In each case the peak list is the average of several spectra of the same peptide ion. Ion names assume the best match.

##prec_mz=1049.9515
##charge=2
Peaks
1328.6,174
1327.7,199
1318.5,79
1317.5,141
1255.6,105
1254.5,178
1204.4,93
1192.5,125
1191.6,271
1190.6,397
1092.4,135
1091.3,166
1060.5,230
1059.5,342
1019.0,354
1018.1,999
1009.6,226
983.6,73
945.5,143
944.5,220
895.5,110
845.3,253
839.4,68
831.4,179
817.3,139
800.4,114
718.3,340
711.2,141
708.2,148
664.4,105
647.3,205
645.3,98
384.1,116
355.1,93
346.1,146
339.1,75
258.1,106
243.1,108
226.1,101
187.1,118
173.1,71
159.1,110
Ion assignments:
m/z 346.1: b3
m/z 708.2: b6
m/z 711.2: y6
m/z 817.3: a7
m/z 845.3: b7
m/z 895.5: y8
m/z 983.6: y17-H2O^2
m/z 1091.3: b9
m/z 1092.4: b9+i
m/z 1204.4: b10
m/z 1254.5: y11
m/z 1255.6: y11+i
m/z 1317.5: b11
m/z 1318.5: b11+i
Matches:
  DDDTNFHMDLIAGFANM(+15.99)R - 90%
Modifications: oxidation on M17; Chemical formula: C88H131N25O31S2; Calculated mass: 2097.8884 Da; Share of listed intensity explained: 25%; Order not fixed by the main ion series: T4-F6, M8-D9, G13-R18

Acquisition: The origin of the sample is Zea mays. For these spectra the fragmentation method was HCD. Expect fragment mass errors of up to 0.5 m/z.